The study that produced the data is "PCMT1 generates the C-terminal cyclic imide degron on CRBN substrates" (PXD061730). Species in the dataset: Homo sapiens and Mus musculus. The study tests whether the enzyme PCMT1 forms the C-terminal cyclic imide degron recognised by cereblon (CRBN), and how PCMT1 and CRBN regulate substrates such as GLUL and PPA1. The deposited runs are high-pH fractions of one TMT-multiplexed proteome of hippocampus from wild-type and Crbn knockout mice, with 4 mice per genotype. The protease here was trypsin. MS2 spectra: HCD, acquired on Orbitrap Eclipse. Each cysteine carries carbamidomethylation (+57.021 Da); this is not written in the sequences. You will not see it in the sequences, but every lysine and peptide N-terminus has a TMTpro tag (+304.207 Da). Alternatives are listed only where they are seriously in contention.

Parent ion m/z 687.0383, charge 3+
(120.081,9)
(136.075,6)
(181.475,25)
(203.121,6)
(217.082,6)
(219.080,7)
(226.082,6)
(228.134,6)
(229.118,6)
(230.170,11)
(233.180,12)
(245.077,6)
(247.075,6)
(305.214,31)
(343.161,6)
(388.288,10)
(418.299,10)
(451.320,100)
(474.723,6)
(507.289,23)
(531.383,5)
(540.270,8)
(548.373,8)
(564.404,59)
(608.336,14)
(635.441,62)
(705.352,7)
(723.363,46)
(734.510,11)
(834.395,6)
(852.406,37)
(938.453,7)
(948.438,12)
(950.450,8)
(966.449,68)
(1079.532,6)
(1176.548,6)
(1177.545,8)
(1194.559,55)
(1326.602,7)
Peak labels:
y1+ +K 451.320
y2+ +L 564.404
y3+ +A 635.441
y4+ +V 734.510
b1+ +W[Oxidation] 507.289
b2+ +T 608.336
b3+ +D 723.363
b4+ +E 852.406
b5+ +N 966.449
b6+ +I 1079.532
b7+ +D 1194.559
b3-H2O+ 705.352
b4-H2O+ 834.395
b5-H2O+ 948.438
b7-H2O+ 1176.548
a5+ 938.453
internal TD 217.082
internal DM-CO 219.080
internal NI 228.134
internal ID 229.118
internal DE 245.077
internal DM 247.075
internal NID 343.161
cleaved tag 305.214
b7-H2O+ isotope 1177.545
Hits:
  W[Oxidation]TDENIDMVALK [strong, 90%]
Modified residues: oxidation on W1
Elemental formula: C79[13C]14H149N17[15N]4O28S
Calculated monoisotopic mass: 2058.0953 Da
Measured neutral mass: 2058.093 Da